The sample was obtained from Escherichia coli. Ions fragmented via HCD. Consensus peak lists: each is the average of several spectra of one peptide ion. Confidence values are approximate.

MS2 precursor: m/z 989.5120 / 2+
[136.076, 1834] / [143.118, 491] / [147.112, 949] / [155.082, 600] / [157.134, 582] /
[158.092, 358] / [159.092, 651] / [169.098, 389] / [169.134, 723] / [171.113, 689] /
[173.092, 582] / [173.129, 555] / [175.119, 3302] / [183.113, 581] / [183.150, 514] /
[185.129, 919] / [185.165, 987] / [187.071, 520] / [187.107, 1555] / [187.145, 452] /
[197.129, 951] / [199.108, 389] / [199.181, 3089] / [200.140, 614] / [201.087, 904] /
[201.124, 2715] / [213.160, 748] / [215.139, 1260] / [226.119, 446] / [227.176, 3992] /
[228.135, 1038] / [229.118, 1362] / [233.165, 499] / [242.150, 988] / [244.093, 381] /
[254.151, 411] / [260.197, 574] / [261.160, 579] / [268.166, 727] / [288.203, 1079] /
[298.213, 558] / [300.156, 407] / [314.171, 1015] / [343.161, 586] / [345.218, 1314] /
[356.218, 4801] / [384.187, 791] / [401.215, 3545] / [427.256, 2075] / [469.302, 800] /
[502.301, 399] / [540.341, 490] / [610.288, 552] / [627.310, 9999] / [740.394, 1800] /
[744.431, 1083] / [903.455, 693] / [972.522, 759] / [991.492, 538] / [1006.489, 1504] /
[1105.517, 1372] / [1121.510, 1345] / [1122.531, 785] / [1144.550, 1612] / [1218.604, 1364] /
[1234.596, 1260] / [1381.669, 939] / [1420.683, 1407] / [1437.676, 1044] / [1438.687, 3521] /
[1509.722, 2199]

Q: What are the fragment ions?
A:
175.12 y1
401.22 y3
627.31 y5
740.39 y6
903.46 y7
1006.49 y8
1121.51 y9
1234.60 y10
1381.67 y11
1438.69 y12
1509.72 y13
227.18 b2
356.22 b3
469.30 b4
540.34 b5
744.43 b7
158.09 y1-17
384.19 y3-17
610.29 y5-17
1420.68 y12-18
199.18 a2
157.13 internal LA-28
185.13 internal LA
201.12 internal LD-28
229.12 internal LD
233.17 internal FL-28
242.15 internal LAG
261.16 internal FL
314.17 internal ELA
427.26 internal LELA
136.08 imm. Y
1122.53 y9 13C

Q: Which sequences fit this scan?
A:
* ILELAGFLDS[Oxidation]YIPEPER [99%]

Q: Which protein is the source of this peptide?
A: Elongation factor Tu 2 (tufB, P0CE48), residues 189 to 205 (other genes whose proteins hold it: 1).

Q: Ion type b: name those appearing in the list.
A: b2, b3, b4, b5 and b7.

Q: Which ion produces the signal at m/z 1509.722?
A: The peak at m/z 1509.722 is y13: the last 13 residues (AGFLDSYIPEPER), charge 1+.

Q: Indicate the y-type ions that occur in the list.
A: y1, y3, y5, y6, y7, y8, y9, y10, y11, y12 and y13.